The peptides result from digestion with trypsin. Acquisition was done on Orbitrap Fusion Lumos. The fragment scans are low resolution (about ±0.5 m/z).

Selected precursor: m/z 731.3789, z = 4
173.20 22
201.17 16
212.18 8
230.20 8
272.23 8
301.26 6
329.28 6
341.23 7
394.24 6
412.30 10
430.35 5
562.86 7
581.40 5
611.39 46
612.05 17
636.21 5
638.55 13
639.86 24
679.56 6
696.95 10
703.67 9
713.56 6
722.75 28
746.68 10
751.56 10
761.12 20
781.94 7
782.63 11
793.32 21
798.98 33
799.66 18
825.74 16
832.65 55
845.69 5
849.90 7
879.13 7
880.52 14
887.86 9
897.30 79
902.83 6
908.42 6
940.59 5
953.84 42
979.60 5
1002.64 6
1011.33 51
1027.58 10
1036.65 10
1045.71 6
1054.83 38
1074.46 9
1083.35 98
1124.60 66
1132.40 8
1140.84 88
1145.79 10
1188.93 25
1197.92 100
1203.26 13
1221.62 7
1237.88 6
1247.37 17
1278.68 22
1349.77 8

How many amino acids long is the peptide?
Its length is 29 residues.

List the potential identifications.
SIASAVNDGSDIETAVREAGVELGHVGIR [confident]

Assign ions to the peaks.
581.40 -> y5, 638.55 -> y6, 751.56 -> y7, 880.52 -> y8, 979.60 -> y9, 1036.65 -> y10, 696.95 -> y13^2+, 746.68 -> y14^2+, 781.94 -> y15^2+, 832.65 -> y16^2+, 897.30 -> y17^2+, 953.84 -> y18^2+, 636.21 -> y18^3+, 1011.33 -> y19^2+, 1054.83 -> y20^2+, 703.67 -> y20^3+, 1083.35 -> y21^2+, 722.75 -> y21^3+, 1140.84 -> y22^2+, 761.12 -> y22^3+, 1197.92 -> y23^2+, 798.98 -> y23^3+, 1247.37 -> y24^2+, 201.17 -> b2, 272.23 -> b3, 430.35 -> b5, 1045.71 -> y20-18^2+, 341.23 -> b4-18, 412.30 -> b5-18, 173.20 -> a2 or y3^2+

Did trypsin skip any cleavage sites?
Yes, 1; the enzyme did not cut after R17.

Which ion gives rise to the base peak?
You are looking at y23^2+ at m/z 1197.92, which corresponds to the last 23 residues (NDGSDIETAVREAGVELGHVGIR), charge 2+.

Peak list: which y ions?
y5, y6, y7, y8, y9, y10, y13, y14, y15, y16, y17, y18, y19, y20, y21, y22, y23 and y24.